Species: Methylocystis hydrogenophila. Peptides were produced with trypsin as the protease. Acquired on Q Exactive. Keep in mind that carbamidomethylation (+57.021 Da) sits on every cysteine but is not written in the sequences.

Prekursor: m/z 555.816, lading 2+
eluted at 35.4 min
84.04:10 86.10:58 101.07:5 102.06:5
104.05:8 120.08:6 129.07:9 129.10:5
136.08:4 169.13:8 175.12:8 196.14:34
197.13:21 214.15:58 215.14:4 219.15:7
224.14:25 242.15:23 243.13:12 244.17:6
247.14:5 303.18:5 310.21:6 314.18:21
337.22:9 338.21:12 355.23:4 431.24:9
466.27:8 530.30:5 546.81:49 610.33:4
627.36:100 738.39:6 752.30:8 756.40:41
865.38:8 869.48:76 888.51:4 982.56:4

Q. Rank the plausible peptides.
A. QIIEPVQQR (0.99)

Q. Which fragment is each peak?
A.
m/z 84.04: immonium E-18
m/z 86.10: immonium L/I
m/z 101.07: a1
m/z 102.06: immonium E
m/z 169.13: int. PV-28
m/z 175.12: y1
m/z 197.13: int. PV
m/z 214.15: a2
m/z 215.14: int. IE-28
m/z 224.14: b2-18
m/z 242.15: b2
m/z 243.13: int. IE
m/z 303.18: y2
m/z 314.18: y5^2
m/z 337.22: b3-18
m/z 338.21: b3-17
m/z 355.23: b3
m/z 431.24: y3
m/z 466.27: b4-18
m/z 530.30: y4
m/z 546.81: precursor-18^2
m/z 610.33: y5-17
m/z 627.36: y5
m/z 738.39: y6-18
m/z 756.40: y6
m/z 869.48: y7
m/z 982.56: y8

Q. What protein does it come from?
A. Guanylate cyclase (EHO51_01110, A0A3G8M2D3, Methylocystis rosea), residues 302 to 310; it is shared, with other genes numbering 1.